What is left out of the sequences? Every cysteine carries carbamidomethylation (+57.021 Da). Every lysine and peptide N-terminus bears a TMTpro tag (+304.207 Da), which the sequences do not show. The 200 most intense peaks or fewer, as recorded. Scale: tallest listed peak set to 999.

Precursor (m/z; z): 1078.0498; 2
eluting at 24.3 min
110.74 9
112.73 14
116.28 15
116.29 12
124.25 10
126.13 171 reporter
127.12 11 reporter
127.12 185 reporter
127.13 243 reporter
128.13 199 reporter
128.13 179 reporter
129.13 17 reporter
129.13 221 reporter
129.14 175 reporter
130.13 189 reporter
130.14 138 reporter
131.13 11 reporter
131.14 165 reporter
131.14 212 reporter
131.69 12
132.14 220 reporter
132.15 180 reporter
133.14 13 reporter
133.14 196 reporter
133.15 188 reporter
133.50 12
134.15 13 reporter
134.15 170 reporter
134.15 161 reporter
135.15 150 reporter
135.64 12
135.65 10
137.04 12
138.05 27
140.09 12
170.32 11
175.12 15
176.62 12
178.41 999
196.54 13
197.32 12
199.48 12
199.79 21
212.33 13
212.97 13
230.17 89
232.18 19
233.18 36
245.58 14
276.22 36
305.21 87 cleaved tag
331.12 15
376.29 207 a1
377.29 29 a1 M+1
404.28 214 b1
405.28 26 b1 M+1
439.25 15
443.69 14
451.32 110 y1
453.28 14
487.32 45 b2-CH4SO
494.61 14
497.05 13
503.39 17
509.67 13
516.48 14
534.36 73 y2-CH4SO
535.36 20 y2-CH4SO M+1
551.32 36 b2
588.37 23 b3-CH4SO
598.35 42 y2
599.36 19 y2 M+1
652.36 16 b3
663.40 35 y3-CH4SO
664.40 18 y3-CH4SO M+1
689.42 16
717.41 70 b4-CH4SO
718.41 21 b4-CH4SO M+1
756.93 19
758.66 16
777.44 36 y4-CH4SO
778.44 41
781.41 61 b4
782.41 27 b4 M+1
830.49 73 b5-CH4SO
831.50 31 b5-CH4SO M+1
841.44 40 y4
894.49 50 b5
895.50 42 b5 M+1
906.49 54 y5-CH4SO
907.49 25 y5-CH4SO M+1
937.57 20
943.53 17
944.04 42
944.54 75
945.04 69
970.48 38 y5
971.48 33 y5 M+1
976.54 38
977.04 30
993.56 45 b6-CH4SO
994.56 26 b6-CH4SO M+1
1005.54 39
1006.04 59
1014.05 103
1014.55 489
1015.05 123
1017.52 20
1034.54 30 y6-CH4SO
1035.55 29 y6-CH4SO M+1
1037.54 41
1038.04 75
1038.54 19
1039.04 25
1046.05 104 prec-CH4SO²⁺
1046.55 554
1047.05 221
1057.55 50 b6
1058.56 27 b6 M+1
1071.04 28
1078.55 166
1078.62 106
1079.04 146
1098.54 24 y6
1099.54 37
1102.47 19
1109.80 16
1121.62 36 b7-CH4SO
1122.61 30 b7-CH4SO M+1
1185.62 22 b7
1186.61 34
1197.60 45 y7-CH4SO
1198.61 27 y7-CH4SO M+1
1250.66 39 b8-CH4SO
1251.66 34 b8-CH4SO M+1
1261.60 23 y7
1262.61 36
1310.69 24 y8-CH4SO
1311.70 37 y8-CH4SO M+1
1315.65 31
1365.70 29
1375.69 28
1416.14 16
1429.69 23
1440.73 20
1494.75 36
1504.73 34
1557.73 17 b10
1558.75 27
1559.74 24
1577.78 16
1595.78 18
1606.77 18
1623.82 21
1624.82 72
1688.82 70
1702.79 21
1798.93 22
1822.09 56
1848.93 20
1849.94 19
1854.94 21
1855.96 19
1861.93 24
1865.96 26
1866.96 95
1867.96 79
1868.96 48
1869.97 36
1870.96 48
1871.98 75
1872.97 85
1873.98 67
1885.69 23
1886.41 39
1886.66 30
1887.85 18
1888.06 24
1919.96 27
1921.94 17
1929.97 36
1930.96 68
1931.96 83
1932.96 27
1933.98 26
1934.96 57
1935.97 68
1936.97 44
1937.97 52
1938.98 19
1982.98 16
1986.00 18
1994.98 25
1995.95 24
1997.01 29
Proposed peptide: VM[+15.9949]TELYQENEM[+15.9949]K - 99%
Modifications: oxidation on M2 and oxidation on M11 | Monoisotopic mass: 2154.0834 Da | Share of listed intensity explained: 47% | Bond coverage: 10 of 11 | Measured neutral mass: 2154.085 Da

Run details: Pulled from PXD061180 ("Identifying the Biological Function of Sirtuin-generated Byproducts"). Biological source: Homo sapiens. Conditions of this sample: strain: HCT116; material: cell lysate; extract: soluble fraction after 48-58 °C heat gradient; multiplexed treatments: water control, O-acetyl-ADP-ribose, ADP-ribose, nicotinamide, NAD, AMP (1 mM each). Protein cleavage by trypsin. The fragmentation method was HCD, and the measurements were made on Orbitrap Fusion Lumos.